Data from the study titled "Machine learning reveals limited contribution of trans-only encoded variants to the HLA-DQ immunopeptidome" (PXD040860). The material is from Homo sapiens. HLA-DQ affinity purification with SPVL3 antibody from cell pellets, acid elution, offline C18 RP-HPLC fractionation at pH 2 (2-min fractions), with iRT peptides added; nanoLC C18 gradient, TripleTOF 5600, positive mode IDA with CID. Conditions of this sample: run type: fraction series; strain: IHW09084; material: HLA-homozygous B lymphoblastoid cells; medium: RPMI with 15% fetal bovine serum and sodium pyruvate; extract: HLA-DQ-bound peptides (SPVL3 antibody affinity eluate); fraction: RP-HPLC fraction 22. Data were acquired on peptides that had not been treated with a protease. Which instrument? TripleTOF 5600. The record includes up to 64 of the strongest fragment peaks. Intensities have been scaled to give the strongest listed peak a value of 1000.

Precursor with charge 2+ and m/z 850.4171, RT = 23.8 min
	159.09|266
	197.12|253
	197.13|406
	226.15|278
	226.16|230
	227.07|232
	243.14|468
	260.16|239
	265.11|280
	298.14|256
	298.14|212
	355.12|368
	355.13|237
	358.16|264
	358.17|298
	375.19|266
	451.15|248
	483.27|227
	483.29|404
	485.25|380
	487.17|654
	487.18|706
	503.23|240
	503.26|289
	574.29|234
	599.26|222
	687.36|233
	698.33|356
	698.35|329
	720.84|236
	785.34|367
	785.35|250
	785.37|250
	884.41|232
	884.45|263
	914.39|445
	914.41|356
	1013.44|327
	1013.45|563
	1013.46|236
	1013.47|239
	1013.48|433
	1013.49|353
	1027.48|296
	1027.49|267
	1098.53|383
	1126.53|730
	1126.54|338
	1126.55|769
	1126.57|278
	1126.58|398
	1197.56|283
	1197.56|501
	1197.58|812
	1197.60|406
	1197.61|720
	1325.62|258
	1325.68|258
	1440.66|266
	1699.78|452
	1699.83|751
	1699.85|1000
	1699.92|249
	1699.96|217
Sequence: VPKDEEWELAQDQL - 99%
PTMs: none; Molecular formula: C75H114N18O27; Monoisotopic mass: 1698.8101 Da; Mass error: +5.6 ppm; Intensity explained: 24%; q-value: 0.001; Protein match: Polypeptide N-acetylgalactosaminyltransferase 6 (GALNT6, Q8NCL4); Protein positions: 575-588; Protein's organism: Homo sapiens; Measured neutral mass: 1698.820 Da; Residues whose order the peaks leave open: V1-P2, K3-E6, Q13-L14
Assigned peaks: 159.09 (imm. W), 197.13 (b2+), 243.14 (y2-NH3+), 260.16 (y2+), 358.16 (y3-NH3+), 375.19 (y3+), 503.26 (y4+), 574.29 (y5+), 687.36 (y6+), 698.33 (b6+), 720.84 (b12++), 785.35 (int. PKDEEW), 884.41 (b7+), 1013.46 (b8+), 1126.54 (b9+), 1197.58 (b10+), 1325.62 (b11+), 1440.66 (b12+)